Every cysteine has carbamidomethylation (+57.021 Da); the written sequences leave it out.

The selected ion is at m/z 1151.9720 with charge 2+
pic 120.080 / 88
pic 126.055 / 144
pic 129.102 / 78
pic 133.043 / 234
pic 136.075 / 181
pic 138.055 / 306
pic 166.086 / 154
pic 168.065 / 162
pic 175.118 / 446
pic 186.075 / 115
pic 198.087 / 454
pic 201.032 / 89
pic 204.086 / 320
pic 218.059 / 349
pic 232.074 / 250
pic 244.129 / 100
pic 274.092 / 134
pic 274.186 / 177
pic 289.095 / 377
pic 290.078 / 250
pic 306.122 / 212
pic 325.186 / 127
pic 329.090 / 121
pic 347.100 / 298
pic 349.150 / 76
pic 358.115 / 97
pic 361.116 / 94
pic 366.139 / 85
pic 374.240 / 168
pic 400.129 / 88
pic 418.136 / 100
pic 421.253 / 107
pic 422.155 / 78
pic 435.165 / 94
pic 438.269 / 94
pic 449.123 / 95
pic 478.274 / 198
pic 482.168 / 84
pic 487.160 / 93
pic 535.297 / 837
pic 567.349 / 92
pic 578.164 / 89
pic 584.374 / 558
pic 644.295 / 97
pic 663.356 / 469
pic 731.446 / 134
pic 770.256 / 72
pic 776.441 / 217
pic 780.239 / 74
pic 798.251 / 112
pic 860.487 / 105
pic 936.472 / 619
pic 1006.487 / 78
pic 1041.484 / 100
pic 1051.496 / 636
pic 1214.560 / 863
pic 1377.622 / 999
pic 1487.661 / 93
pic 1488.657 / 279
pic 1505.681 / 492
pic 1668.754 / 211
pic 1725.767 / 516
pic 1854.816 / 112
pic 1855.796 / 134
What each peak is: 175.118: y1 +R, 274.186: y2 +V, 421.253: y3 +F, 478.274: y4 +G, 535.297: y5 +G, 663.356: y6 +Q, 776.441: y7 +L, 936.472: y8 +C, 1051.496: y9 +D, 1214.560: y10 +Y, 1377.622: y11 +Y, 1505.681: y12 +Q, 1668.754: y13 +Y, 1725.767: y14 +G, 1854.816: y15 +E, 218.059: b2 +GC, 289.095: b3 +A, 449.123: b4 +C, 578.164: b5 +E, 798.251: b7 +GY, 1487.661: y12-H2O, 1488.657: y12-NH3, 780.239: b7-H2O, 770.256: a7, 232.074: int. CA, 290.078: int. CE, 329.090: int. CEG-H2O, 347.100: int. CEG, 349.150: int. GYQ, 361.116: int. ACE, 418.136: int. ACEG, 120.080: F immonium, 133.043: C(cam) immonium, 136.075: Y immonium
Leading candidate: GCACEGYQYYDCLQGGFVR, 0.99
Modifications: only the fixed ones
Precursor error: +2.3 ppm
Explained intensity: 69%
Cleavages seen: 17 of 18
Source protein: Fibulin-2 (FBLN2, P98095)
Organism: Homo sapiens
Observed mass: 2301.929 Da

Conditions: Biological source: Homo sapiens. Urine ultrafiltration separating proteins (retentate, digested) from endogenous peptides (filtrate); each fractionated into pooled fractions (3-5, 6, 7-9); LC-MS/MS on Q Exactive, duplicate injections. Sample details: material: urine; clinical group: healthy; extract: protein fraction (ultrafiltration retentate, digested); fraction: fraction 3-5; method: LC-MS/MS, Q Exactive. Fragmented using HCD.